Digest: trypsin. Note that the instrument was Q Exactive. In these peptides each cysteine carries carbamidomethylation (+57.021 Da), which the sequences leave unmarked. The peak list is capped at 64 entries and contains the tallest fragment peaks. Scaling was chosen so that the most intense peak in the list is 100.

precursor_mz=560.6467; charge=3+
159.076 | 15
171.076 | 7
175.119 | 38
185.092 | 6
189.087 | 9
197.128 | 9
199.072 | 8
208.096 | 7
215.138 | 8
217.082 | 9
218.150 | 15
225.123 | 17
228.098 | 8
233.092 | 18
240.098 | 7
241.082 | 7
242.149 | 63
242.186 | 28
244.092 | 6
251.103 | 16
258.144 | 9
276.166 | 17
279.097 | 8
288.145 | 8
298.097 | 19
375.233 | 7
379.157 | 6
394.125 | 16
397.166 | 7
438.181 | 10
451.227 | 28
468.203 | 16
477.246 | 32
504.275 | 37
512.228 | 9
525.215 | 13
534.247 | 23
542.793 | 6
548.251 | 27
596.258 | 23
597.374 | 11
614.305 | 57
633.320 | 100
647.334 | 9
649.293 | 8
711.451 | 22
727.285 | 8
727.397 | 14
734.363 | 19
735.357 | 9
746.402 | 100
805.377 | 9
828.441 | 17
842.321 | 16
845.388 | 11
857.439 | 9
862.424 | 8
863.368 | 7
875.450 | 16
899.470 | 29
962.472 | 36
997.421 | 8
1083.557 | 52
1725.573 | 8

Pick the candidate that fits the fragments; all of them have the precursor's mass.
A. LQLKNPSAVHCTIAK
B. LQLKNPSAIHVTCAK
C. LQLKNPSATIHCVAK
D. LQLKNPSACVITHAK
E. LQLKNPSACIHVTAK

C

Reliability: 99%
Peaks accounted for: {"218.150": "y2 +AK", "477.246": "y4 +CV", "614.305": "y5 +H", "727.397": "y6 +I", "828.441": "y7 +T", "899.470": "y8 +A", "1083.557": "y10 +PS", "242.149": "b2 +LQ", "597.374": "b5 +LKN", "225.123": "b2-NH3", "397.166": "HCV internal", "468.203": "HCVA internal", "512.228": "TIHC internal"}
Probably co-isolated: ASSELEEVTR, 2+, precursor 560.78. Ions: b2 159.076, y1 175.119, y2 276.166, y3 375.233, y4 504.275, y5 633.320, y6 746.402, b8 845.388, y7 875.450, y8 962.472